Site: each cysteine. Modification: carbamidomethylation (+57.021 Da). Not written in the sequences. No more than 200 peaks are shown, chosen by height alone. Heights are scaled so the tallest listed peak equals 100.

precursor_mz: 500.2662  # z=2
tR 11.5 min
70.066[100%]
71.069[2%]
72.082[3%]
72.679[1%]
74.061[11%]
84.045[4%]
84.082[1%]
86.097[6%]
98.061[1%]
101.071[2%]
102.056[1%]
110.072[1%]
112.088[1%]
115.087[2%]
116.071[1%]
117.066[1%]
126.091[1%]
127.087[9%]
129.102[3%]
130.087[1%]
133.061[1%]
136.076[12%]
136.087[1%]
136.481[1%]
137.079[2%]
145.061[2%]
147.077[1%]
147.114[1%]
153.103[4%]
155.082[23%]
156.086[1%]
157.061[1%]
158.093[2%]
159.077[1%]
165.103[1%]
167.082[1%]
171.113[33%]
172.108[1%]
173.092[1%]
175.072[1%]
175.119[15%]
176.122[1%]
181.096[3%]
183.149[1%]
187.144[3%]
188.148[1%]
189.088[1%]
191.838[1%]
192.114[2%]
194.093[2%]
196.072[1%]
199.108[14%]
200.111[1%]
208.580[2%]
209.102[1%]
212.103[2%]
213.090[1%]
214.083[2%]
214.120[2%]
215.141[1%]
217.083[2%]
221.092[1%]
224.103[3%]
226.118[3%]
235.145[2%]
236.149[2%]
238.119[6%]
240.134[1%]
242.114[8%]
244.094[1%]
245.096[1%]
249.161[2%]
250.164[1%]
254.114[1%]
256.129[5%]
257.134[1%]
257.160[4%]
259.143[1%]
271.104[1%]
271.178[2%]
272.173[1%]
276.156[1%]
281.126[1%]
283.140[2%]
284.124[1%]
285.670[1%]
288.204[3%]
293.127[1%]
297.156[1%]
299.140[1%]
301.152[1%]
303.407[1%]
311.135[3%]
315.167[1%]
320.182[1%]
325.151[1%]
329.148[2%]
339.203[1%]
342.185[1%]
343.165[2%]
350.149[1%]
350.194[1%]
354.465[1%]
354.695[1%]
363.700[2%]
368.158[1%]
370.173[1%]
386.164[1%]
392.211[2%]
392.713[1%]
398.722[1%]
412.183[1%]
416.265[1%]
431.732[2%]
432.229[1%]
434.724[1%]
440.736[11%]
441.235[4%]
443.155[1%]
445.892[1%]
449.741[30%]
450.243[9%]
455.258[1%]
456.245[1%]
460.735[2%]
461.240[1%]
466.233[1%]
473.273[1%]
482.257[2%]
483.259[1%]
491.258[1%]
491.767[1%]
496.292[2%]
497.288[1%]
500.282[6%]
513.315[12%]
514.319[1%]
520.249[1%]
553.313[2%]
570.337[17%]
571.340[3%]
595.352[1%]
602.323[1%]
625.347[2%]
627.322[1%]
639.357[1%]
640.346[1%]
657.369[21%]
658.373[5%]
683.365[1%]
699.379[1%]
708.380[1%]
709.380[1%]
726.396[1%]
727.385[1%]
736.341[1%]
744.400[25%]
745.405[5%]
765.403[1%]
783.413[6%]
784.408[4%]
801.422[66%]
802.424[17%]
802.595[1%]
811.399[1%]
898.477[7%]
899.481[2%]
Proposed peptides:
* TPGSSGPQLR [99%]
Modifications: none
Precursor mass error: +3.3 ppm
Cleavages seen: 9 of 9
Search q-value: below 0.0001
Protein: t-SNARE coiled-coil homology domain-containing protein (STX12, A0ABI7YZ35)
Position in protein: 11-20
Organism: Felis catus
Order not shown by the fragments: none
Interpreted peaks: 70.066 is immonium P; 71.069 is immonium P 13C; 74.061 is a1; 84.045 is immonium Q-NH3; 86.097 is immonium L/I; 101.071 is immonium Q; 112.088 is immonium R-NH3; 117.066 is GS-CO internal; 127.087 is PG-CO internal; 145.061 is GS internal; 147.077 is SS-CO internal; 155.082 is PG internal; 156.086 is PG internal 13C; 157.061 is SS-H2O internal; 158.093 is y1-NH3; 171.113 is a2; 175.072 is SS internal; 175.119 is y1; 176.122 is y1 13C; 181.096 is b2-H2O; 199.108 is b2; 200.111 is b2 13C; 224.103 is PGS-H2O internal; 226.118 is PQ internal; 238.119 is b3-H2O; 242.114 is PGS internal; 256.129 is b3; 257.134 is b3 13C; 271.178 is y2-NH3; 283.140 is GPQ internal; 285.670 is y5++; 288.204 is y2; 315.167 is a4; 320.182 is y6-H2O++; 325.151 is b4-H2O; 329.148 is PGSS internal; 339.203 is PQL internal; 343.165 is b4; 363.700 is y7-H2O++; 370.173 is SGPQ internal; 386.164 is PGSSG internal; 392.211 is y8-H2O++; 392.713 is y8-H2O++ 13C; 412.183 is b5-H2O; 416.265 is y3; 440.736 is y9-H2O++; 441.235 is y9-H2O++ 13C; 449.741 is y9++; 450.243 is y9++ 13C; 491.258 is precursor-H2O++; 496.292 is y4-NH3; 513.315 is y4; 514.319 is y4 13C; 553.313 is y5-NH3; 570.337 is y5; 571.340 is y5 13C; 639.357 is y6-H2O; 640.346 is y6-NH3; 657.369 is y6; 658.373 is y6 13C; 726.396 is y7-H2O; 744.400 is y7; 745.405 is y7 13C; 783.413 is y8-H2O; 801.422 is y8; 802.424 is y8 13C; 898.477 is y9; 899.481 is y9 13C

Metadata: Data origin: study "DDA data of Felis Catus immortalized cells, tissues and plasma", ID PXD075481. The sample was prepared from Felis catus. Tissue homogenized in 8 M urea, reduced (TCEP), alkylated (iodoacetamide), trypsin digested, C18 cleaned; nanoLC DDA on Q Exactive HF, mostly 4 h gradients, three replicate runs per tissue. Experimental condition: material: brain tissue; health: healthy. Protease: trypsin. Instrument: Q Exactive HF (fragmentation by HCD).